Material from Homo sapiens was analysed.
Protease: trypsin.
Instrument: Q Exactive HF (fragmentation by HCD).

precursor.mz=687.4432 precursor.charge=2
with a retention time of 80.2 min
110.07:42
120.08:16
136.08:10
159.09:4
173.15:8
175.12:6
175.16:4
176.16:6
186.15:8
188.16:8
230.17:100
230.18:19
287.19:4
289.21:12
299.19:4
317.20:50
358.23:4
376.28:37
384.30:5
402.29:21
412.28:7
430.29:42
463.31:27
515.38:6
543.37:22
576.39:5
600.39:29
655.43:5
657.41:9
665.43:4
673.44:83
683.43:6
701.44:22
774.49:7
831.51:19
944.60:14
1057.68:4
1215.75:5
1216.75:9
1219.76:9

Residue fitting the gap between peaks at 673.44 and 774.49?
It works out to 101.05, which fits threonine (T) (residue mass 101.05).

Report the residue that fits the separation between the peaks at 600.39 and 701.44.
Peak-to-peak difference 101.05; matches threonine (T), residue mass 101.05.

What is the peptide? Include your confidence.
(tmt)-SILGTPLSK(tmt)
Confidence: very high, 99%
Could also be: none

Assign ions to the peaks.
tag ion: 230.17
a(1)+: 289.21
b(1)+: 317.20
y(1)+: 376.28
a(2)+: 402.29
b(2)-H2O+: 412.28
b(2)+: 430.29
y(2)+: 463.31
a(3)+: 515.38
b(3)+: 543.37
y(3)+: 576.39
b(4)+: 600.39
y(4)-H2O+: 655.43
y(4)+: 673.44
b(5)-H2O+: 683.43
b(5)+: 701.44
y(5)+: 774.49
y(6)+: 831.51
y(7)+: 944.60
y(8)+: 1057.68